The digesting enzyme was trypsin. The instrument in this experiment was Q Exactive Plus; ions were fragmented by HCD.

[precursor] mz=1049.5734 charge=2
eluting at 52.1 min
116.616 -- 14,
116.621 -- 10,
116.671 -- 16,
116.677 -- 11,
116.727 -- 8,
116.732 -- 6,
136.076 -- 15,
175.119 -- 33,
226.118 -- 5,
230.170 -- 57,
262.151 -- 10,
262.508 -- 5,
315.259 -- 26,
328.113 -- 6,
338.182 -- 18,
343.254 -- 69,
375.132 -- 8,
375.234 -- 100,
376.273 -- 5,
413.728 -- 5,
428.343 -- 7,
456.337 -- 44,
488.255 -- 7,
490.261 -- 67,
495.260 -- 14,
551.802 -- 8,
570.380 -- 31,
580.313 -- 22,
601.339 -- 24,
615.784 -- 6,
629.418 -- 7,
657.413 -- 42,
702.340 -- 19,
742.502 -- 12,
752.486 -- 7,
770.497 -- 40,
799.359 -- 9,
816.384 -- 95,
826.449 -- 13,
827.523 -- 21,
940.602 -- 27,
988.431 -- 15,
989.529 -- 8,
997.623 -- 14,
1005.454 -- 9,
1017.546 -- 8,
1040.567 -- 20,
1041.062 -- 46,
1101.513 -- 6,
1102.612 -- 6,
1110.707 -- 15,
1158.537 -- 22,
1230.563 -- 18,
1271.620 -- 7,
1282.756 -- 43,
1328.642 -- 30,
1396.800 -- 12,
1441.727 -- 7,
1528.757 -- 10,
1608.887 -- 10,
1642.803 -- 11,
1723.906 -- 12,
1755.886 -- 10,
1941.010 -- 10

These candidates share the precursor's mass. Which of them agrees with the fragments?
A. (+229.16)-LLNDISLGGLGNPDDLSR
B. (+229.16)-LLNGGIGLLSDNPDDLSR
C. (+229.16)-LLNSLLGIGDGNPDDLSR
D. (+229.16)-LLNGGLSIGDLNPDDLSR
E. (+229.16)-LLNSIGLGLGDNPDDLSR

E

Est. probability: 0.99
Annotation:
175.12 → y1
230.17 → whole tag
262.15 → y2
315.26 → a1
328.11 → internal PDD
343.25 → b1
375.23 → y3
428.34 → a2
456.34 → b2
490.26 → y4
570.38 → b3
629.42 → a4
657.41 → b4
702.34 → y6
742.50 → a5
752.49 → b5-H2O
770.50 → b5
799.36 → y7-NH3
816.38 → y7
827.52 → b6
940.60 → b7
988.43 → y9
997.62 → b8
1040.57 → precursor-H2O²⁺
1041.06 → precursor-NH3²⁺
1101.51 → y10
1110.71 → b9
1158.54 → y11
1271.62 → y12
1282.76 → b11
1328.64 → y13
1396.80 → b12
1441.73 → y14
1528.76 → y15
1608.89 → b14
1642.80 → y16
1723.91 → b15
1755.89 → y17